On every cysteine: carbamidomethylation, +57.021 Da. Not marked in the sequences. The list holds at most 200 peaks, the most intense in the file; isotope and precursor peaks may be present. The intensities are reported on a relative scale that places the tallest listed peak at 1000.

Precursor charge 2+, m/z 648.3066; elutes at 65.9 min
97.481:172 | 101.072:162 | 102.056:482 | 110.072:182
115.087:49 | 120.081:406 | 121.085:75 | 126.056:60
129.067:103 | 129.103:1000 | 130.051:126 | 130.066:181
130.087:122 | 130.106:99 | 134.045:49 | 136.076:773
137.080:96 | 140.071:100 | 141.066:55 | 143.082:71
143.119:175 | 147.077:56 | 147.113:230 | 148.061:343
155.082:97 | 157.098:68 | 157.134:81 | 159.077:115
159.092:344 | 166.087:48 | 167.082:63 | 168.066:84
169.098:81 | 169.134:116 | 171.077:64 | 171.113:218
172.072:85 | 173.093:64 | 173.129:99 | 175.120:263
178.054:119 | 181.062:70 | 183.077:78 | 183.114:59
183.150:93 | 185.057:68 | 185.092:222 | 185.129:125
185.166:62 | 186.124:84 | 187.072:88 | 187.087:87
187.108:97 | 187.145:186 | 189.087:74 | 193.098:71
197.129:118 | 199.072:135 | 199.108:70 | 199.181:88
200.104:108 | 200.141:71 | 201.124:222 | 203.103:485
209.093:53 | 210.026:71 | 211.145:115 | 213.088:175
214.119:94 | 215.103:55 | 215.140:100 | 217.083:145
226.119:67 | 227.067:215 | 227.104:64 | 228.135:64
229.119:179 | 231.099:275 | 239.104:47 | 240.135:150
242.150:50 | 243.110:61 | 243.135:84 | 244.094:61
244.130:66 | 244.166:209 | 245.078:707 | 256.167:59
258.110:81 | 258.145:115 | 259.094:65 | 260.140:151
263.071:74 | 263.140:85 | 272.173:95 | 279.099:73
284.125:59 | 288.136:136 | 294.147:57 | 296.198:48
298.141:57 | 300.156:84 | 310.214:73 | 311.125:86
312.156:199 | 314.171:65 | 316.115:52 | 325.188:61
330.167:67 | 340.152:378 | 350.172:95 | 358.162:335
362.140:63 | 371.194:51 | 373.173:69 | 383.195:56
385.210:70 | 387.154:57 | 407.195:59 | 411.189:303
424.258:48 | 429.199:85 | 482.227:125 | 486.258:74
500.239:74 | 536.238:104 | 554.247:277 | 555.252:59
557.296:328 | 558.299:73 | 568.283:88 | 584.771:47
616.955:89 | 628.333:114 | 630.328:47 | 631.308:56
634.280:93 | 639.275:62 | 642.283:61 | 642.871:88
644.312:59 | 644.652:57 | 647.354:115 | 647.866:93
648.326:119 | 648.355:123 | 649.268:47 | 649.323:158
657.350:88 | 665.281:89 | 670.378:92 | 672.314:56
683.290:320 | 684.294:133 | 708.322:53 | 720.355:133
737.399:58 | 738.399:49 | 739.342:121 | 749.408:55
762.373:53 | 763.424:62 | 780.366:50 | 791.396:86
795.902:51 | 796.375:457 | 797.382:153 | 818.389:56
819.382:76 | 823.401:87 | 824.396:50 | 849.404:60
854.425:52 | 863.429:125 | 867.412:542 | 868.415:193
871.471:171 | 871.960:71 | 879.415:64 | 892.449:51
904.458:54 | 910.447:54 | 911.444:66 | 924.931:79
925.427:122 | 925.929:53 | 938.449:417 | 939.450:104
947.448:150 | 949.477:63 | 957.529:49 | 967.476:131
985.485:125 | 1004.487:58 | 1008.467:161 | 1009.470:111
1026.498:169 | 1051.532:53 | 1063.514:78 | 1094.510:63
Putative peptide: EDLAALEKDYE
P(correct): 50%
Alternatives: EDIAALEKDYE (50%)
Precursor neutral mass: 1294.599 Da
Peak identities (top candidate): 136.076 [immonium Y] | 245.078 [b2] | 867.412 [y7] | 102.056 [a1] | 796.375 [y6] | 938.449 [y8] | 340.152 [b3-H2O] | 148.061 [y1] | 358.162 [b3] | 683.290 [y5] | 411.189 [b4-H2O] | 554.247 [y4] | 227.067 [b2-H2O] | 868.415 [y7 isotope] | 797.382 [y6 isotope] | 217.083 [a2] | 684.294 [y5 isotope] | 967.476 [b9-H2O] | 130.051 [y1-H2O] | 482.227 [b5-H2O] | 985.485 [b9] | 536.238 [y4-H2O] | 939.450 [y8 isotope] | 137.080 [immonium Y isotope] | 665.281 [y5-H2O] | 311.125 [y2] | 429.199 [b4] | 300.156 [internal DLA] | 500.239 [b5] | 486.258 [internal LEKD] | 385.210 [internal AALE] | 373.173 [internal EKD] | 330.167 [a3] | 314.171 [internal ALE] | 849.404 [y7-H2O] | 407.195 [internal KDY] | 256.167 [internal LAA] | 555.252 [y4 isotope] | 1051.532 [y9] | 371.194 [internal DLAA]

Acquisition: Protease used: trypsin. Fragmentation was carried out by HCD, with Q Exactive as the instrument.